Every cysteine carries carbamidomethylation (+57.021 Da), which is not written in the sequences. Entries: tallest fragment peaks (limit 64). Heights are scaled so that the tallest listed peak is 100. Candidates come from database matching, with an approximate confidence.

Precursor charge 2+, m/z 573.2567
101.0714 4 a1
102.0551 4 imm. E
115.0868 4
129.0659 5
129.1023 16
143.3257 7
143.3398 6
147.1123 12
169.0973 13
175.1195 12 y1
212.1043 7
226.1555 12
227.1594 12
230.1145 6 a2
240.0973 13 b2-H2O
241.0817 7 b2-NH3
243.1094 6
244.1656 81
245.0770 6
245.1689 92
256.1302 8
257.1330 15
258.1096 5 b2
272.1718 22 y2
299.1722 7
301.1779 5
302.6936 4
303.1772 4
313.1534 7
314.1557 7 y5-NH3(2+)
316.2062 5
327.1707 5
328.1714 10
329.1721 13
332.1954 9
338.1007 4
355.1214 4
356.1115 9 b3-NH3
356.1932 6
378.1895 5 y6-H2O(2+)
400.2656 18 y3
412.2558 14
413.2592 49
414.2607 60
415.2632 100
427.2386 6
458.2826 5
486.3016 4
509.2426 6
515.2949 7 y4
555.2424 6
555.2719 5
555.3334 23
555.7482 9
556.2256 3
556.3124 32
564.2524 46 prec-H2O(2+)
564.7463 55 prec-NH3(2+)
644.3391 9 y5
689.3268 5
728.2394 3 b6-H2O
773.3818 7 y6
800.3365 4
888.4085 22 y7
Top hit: QEDEEDKPR
Confidence: 0.99
Lower-ranked matches: none found
Theoretical neutral mass: 1144.4996 Da
Precursor neutral mass: 1144.499 Da

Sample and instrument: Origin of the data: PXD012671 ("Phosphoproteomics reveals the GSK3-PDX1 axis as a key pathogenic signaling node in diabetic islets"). The study's record names Homo sapiens and Mus musculus. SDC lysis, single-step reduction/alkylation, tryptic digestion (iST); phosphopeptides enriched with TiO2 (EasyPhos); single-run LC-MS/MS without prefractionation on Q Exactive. Conditions of this sample: material: pancreatic islets. The peptides come from proteins digested with trypsin. Setup: Q Exactive, HCD.